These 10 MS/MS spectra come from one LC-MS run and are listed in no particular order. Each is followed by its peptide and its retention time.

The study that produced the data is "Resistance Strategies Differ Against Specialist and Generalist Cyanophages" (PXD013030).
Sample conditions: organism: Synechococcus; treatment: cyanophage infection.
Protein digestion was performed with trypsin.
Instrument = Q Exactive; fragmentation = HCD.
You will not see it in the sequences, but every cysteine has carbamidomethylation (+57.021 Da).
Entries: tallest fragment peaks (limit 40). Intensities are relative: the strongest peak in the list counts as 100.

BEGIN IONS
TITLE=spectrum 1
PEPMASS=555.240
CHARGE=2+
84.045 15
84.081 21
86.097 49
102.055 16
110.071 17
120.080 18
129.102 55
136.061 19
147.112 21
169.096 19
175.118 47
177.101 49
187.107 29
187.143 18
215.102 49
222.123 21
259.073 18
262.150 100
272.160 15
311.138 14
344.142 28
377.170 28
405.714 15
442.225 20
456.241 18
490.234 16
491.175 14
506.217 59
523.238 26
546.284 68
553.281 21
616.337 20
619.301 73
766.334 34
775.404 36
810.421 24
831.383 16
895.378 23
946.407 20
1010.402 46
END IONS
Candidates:
  VDEM(+15.99)LEDSR | 99%
Fragment ions:
m/z 175.118: y1
m/z 262.150: y2
m/z 506.217: y4
m/z 619.301: y5
m/z 766.334: y6
m/z 895.378: y7
m/z 1010.402: y8
m/z 215.102: b2
m/z 344.142: b3
m/z 491.175: b4
m/z 831.383: y7-CH4SO
m/z 946.407: y8-CH4SO
m/z 187.107: a2
m/z 523.238: precursor-CH4SO 2+
m/z 84.045: immonium E-H2O
m/z 86.097: immonium L/I
m/z 102.055: immonium E
RT (min): 71.4

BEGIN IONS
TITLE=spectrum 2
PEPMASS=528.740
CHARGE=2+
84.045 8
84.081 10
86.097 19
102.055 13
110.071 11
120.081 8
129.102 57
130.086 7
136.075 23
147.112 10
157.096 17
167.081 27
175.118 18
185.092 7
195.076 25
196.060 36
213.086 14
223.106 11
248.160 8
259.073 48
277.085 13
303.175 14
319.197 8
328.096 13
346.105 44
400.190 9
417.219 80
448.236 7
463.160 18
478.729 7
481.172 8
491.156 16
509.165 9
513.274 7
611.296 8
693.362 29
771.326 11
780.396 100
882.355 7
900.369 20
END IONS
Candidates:
  EM(+15.99)SYINQR | 99%
Fragment ions:
m/z 175.118: y1
m/z 303.175: y2
m/z 417.219: y3
m/z 693.362: y5
m/z 780.396: y6
m/z 277.085: b2
m/z 882.355: b7
m/z 400.190: y3-NH3
m/z 513.274: y4-NH3
m/z 213.086: b2-CH4SO
m/z 259.073: b2-H2O
m/z 346.105: b3-H2O
m/z 509.165: b4-H2O
m/z 102.055: a1
m/z 84.045: immonium E-H2O
m/z 86.097: immonium L/I
m/z 136.075: immonium Y
RT (min): 72.0

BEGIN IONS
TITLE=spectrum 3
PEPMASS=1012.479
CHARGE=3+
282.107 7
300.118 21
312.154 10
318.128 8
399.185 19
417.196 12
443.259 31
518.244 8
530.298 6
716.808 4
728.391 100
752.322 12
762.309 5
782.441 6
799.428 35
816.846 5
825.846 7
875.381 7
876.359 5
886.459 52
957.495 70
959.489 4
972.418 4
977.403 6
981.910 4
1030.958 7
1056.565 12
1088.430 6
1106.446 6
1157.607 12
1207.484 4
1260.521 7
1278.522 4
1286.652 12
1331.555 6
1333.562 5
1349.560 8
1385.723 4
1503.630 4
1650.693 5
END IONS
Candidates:
  DTTVTDENTETAATAEVETVASAPTSPAQK | 99%
Fragment ions:
m/z 443.259: y4
m/z 728.391: y7
m/z 799.428: y8
m/z 886.459: y9
m/z 957.495: y10
m/z 1056.565: y11
m/z 1157.607: y12
m/z 1286.652: y13
m/z 1385.723: y14
m/z 318.128: b3
m/z 417.196: b4
m/z 518.244: b5
m/z 762.309: b7
m/z 876.359: b8
m/z 977.403: b9
m/z 1106.446: b10
m/z 1207.484: b11
m/z 1278.522: b12
m/z 1349.560: b13
m/z 1650.693: b16
m/z 300.118: b3-H2O
m/z 399.185: b4-H2O
m/z 1088.430: b10-H2O
m/z 1260.521: b12-H2O
m/z 1331.555: b13-H2O
m/z 1503.630: b15-H2O
RT (min): 165.1

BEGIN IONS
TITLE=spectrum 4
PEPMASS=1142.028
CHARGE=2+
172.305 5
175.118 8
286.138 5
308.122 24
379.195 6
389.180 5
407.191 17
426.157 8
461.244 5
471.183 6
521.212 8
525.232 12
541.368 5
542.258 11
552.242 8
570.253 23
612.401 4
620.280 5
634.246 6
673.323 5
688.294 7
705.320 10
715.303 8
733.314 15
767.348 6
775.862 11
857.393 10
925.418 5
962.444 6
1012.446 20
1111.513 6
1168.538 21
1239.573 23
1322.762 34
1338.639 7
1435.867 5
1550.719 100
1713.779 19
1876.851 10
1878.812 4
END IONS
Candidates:
  SGYVYYPDVAGVSSAFVCADR | 99%
Fragment ions:
m/z 175.118: y1
m/z 521.212: y4
m/z 620.280: y5
m/z 767.348: y6
m/z 925.418: y8
m/z 1012.446: y9
m/z 1111.513: y10
m/z 1168.538: y11
m/z 1239.573: y12
m/z 1338.639: y13
m/z 1550.719: y15
m/z 775.862: y15 2+
m/z 1713.779: y16
m/z 857.393: y16 2+
m/z 1876.851: y17
m/z 308.122: b3
m/z 407.191: b4
m/z 570.253: b5
m/z 733.314: b6
m/z 389.180: b4-H2O
m/z 552.242: b5-H2O
m/z 715.303: b6-H2O
m/z 379.195: a4
m/z 542.258: a5
m/z 705.320: a6
m/z 286.138: internal DVA
RT (min): 202.4

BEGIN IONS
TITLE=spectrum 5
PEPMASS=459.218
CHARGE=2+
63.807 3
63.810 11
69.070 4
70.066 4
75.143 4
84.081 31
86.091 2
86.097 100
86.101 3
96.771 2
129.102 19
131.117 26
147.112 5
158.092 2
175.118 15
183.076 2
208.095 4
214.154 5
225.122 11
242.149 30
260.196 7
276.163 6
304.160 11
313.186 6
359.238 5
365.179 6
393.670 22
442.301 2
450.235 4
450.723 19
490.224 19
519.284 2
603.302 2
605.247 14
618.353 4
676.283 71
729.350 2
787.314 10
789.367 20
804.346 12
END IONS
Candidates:
  IQADGEER | 99%
Fragment ions:
m/z 175.118: y1
m/z 304.160: y2
m/z 490.224: y4
m/z 605.247: y5
m/z 676.283: y6
m/z 804.346: y7
m/z 242.149: b2
m/z 313.186: b3
m/z 158.092: y1-NH3
m/z 787.314: y7-NH3
m/z 393.670: y7-H2O 2+
m/z 225.122: b2-NH3
m/z 214.154: a2
m/z 86.097: immonium L/I
RT (min): 50.2

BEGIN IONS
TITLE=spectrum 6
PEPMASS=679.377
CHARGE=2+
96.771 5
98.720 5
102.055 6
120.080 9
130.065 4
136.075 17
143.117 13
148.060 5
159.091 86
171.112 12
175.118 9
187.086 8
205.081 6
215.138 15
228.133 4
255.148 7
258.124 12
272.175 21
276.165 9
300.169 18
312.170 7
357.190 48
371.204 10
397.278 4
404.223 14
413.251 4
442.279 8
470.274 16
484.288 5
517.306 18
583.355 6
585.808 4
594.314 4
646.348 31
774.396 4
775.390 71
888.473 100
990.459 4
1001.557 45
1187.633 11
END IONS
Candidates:
  VAWLLEELQTR | 99%
Fragment ions:
m/z 175.118: y1
m/z 276.165: y2
m/z 404.223: y3
m/z 517.306: y4
m/z 646.348: y5
m/z 775.390: y6
m/z 888.473: y7
m/z 1001.557: y8
m/z 1187.633: y9
m/z 171.112: b2
m/z 357.190: b3
m/z 470.274: b4
m/z 583.355: b5
m/z 585.808: y9-NH3 2+
m/z 143.117: a2
m/z 442.279: a4
m/z 258.124: internal AW
m/z 272.175: internal WL-CO
m/z 300.169: internal WL
m/z 371.204: internal AWL
m/z 413.251: internal WLL
m/z 484.288: internal AWLL
m/z 102.055: immonium E
m/z 159.091: immonium W
RT (min): 217.4

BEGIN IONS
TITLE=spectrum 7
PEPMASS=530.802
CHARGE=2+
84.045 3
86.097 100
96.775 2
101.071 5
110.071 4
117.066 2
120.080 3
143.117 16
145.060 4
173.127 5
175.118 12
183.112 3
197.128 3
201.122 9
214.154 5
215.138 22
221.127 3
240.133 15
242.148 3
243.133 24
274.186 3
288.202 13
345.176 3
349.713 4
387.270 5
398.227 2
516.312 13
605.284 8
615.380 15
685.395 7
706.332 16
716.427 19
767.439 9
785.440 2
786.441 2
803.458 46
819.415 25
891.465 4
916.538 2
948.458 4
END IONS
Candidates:
  GSISTVELVR | 99%
Fragment ions:
m/z 175.118: y1
m/z 274.186: y2
m/z 387.270: y3
m/z 516.312: y4
m/z 615.380: y5
m/z 716.427: y6
m/z 803.458: y7
m/z 916.538: y8
m/z 145.060: b2
m/z 345.176: b4
m/z 349.713: y6-H2O 2+
m/z 240.133: b3-H2O
m/z 117.066: a2
m/z 173.127: internal SI-CO
m/z 183.112: internal SI-H2O
m/z 201.122: internal SI
m/z 84.045: immonium E-H2O
m/z 86.097: immonium L/I
Apparently also in the isolation window: LELTSDDLR, charge 2, m/z 531.27; its peaks: b2 243.133, y2 288.202, y5 605.284, y6 706.332, y7 819.415, y8 948.458
RT (min): 126.3

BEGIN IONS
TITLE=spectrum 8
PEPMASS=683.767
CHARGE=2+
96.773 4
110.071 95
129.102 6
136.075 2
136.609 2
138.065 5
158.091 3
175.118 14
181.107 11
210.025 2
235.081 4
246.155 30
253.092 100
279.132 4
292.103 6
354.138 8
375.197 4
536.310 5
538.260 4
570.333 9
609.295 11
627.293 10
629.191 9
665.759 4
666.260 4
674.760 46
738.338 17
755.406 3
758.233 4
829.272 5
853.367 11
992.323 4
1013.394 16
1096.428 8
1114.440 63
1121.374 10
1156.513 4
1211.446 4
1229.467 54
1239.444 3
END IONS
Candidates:
  HDTCDEAYEAR | 99%
Fragment ions:
m/z 175.118: y1
m/z 246.155: y2
m/z 375.197: y3
m/z 538.260: y4
m/z 609.295: y5
m/z 738.338: y6
m/z 853.367: y7
m/z 1013.394: y8
m/z 1114.440: y9
m/z 1229.467: y10
m/z 253.092: b2
m/z 354.138: b3
m/z 629.191: b5
m/z 758.233: b6
m/z 829.272: b7
m/z 1121.374: b9
m/z 158.091: y1-NH3
m/z 1096.428: y9-H2O
m/z 1211.446: y10-H2O
m/z 235.081: b2-H2O
m/z 674.760: precursor-H2O 2+
m/z 110.071: immonium H
m/z 136.075: immonium Y
RT (min): 60.6

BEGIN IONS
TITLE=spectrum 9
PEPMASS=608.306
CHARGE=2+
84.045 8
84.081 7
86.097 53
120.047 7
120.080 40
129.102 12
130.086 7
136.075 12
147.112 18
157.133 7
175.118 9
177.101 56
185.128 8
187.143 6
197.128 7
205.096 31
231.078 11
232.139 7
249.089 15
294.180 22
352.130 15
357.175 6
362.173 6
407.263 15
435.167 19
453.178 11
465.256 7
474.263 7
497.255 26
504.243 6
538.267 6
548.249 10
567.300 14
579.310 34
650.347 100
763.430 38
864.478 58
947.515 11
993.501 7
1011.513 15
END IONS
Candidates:
  GFM(+15.99)TIAGDLFK | 99%
Fragment ions:
m/z 147.112: y1
m/z 294.180: y2
m/z 407.263: y3
m/z 579.310: y5
m/z 650.347: y6
m/z 763.430: y7
m/z 864.478: y8
m/z 1011.513: y9
m/z 205.096: b2
m/z 352.130: b3
m/z 453.178: b4
m/z 129.102: y1-H2O
m/z 130.086: y1-NH3
m/z 947.515: y9-CH4SO
m/z 993.501: y9-H2O
m/z 497.255: y9-H2O 2+
m/z 435.167: b4-H2O
m/z 548.249: b5-H2O
m/z 177.101: a2
m/z 157.133: internal IA-CO
m/z 185.128: internal IA
m/z 231.078: internal M(+15.99)T-H2O
m/z 249.089: internal M(+15.99)T
m/z 357.175: internal IAGD
m/z 362.173: internal M(+15.99)TI
m/z 84.081: immonium K-NH3
m/z 86.097: immonium L/I
m/z 120.080: immonium F
RT (min): 195.7

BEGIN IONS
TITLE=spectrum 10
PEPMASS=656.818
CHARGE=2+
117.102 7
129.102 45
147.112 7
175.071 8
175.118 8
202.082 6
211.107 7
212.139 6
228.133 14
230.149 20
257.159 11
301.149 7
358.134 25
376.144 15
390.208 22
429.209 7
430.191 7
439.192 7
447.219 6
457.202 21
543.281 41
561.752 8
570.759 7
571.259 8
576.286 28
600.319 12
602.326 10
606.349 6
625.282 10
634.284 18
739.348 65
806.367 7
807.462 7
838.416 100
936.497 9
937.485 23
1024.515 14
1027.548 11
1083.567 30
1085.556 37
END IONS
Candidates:
  SSNSVVYWGTGR | 99%
Fragment ions:
m/z 175.118: y1
m/z 390.208: y4
m/z 576.286: y5
m/z 739.348: y6
m/z 838.416: y7
m/z 937.485: y8
m/z 1024.515: y9
m/z 175.071: b2
m/z 376.144: b4
m/z 358.134: b4-H2O
m/z 457.202: b5-H2O
m/z 202.082: internal SN
m/z 301.149: internal NSV
RT (min): 131.7